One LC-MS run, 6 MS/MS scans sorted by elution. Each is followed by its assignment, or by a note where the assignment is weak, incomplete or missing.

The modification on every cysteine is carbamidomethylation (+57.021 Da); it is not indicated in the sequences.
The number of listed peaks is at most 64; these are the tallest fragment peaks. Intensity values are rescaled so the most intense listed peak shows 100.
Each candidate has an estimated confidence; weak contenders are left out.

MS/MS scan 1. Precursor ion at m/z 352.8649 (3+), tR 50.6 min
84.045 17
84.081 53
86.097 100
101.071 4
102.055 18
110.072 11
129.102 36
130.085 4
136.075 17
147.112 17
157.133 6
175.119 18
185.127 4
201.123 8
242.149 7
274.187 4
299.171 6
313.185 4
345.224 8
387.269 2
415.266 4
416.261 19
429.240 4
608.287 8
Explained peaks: 175.119 y1 +R | 274.187 y2 +V | 345.224 y3 +A | 416.261 y4 +A | 242.149 b2 +LQ | 313.185 b3 +A | 84.045 imm E-H2O | 86.097 imm L/I | 101.071 imm Q | 102.055 imm E
Candidates, best first: {"LQAQAEAAVR": "99%"}

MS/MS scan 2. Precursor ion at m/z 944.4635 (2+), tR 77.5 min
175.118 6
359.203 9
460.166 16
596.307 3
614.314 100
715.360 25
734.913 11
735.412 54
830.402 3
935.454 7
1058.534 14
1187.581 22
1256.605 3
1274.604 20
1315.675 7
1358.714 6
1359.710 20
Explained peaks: 614.314 y6 | 715.360 y7 +T | 1058.534 y10 +TEI | 1187.581 y11 +E | 1315.675 y12 +K | 460.166 b4 | 1274.604 b11 | 596.307 y6-H2O | 1256.605 b11-H2O | 935.454 parent-H2O++
Candidates, best first: {"SEQDLKETEITPPSGEK": "90%"}

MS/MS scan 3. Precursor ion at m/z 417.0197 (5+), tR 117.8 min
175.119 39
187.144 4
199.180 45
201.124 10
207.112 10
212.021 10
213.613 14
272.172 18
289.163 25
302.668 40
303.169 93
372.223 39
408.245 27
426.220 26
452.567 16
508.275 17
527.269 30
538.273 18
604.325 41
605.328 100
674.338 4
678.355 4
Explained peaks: 175.119 y1 +R | 289.163 y3 +GG | 426.220 y4 +H | 213.613 y4++ | 527.269 y5 +T | 674.338 y6 +F | 678.355 y11++ | 452.567 y11+++ | 538.273 y14+++ +GEA | 372.223 b4
Candidates, best first: {"KVSGPGEAPRWEIFTHGGR": "90%"}

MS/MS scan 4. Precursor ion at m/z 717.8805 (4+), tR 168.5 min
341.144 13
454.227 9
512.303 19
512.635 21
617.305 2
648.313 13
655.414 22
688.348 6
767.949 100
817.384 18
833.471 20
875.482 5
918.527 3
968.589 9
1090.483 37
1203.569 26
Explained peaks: 655.414 y7 | 968.589 y10 +NAK | 767.949 y15++ | 512.303 y15+++ | 833.471 y16++ +M | 918.527 y18++ +GL | 617.305 b5 | 688.348 b6 +A | 817.384 b7 +E | 1090.483 b10 +SEG | 1203.569 b11 +L | 341.144 internal PQD | 454.227 internal PQDL | 512.635 y15+++ iso1
Candidates, best first: {"ERLSMAESEGLMPQDLINAKPVAAAVK": "90%"}

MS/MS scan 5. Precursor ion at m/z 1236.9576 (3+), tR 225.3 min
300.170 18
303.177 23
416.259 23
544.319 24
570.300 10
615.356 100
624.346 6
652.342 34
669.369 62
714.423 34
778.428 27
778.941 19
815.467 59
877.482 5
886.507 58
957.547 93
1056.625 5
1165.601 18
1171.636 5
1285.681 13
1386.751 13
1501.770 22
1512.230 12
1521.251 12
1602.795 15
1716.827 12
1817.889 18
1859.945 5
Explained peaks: 303.177 y2 +QR | 416.259 y3 +I | 544.319 y4 +Q | 615.356 y5 +A | 714.423 y6 +V | 815.467 y7 +T | 886.507 y8 +A | 957.547 y9 +A | 1056.625 y10 +V | 1171.636 y11 +D | 1285.681 y12 +N | 1501.770 y14 +DT | 1602.795 y15 +T | 1716.827 y16 +N | 1817.889 y17 +T | 300.170 b2 +IW | 570.300 b5 +VGN | 669.369 b6 +V | 1165.601 b12 | 1512.230 y30-NH3++ | 652.342 b6-NH3
Candidates, best first: {"IWVGNVPVGGDAPIAVQSMTNTDTNDVAATVAQIQR": "99%"}

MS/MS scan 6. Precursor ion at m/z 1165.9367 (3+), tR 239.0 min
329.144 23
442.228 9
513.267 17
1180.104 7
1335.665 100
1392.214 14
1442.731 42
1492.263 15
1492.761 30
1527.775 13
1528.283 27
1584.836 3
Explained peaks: 1180.104 y21++ | 1335.665 y24++ +PVD | 1392.214 y25++ +L | 1442.731 y26++ +T | 1492.263 y27++ +V | 1527.775 y28++ +A | 329.144 b3 +DNV | 442.228 b4 +L | 513.267 b5 +A | 1492.761 y27++ iso1 | 1528.283 y28++ iso1
Candidates, best first: {"DNVLAVTLPVDSSYNPDRPNMLLPMSLGPITR": "50%", "DNVLAVTIPVDGSYNPDRPNM(+15.99)LLPMTLGPITR": "10%"}

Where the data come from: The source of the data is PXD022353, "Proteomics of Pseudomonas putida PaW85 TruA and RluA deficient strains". The sample was obtained from Pseudomonas putida KT2440. Recorded for this sample: strain: PaW85 (KT2440 isogenic); material: whole cells; genotype: truA deletion; medium: M9 glucose + casamino acids; time: mid-log phase. The digesting enzyme was trypsin. MS used: LTQ Orbitrap XL.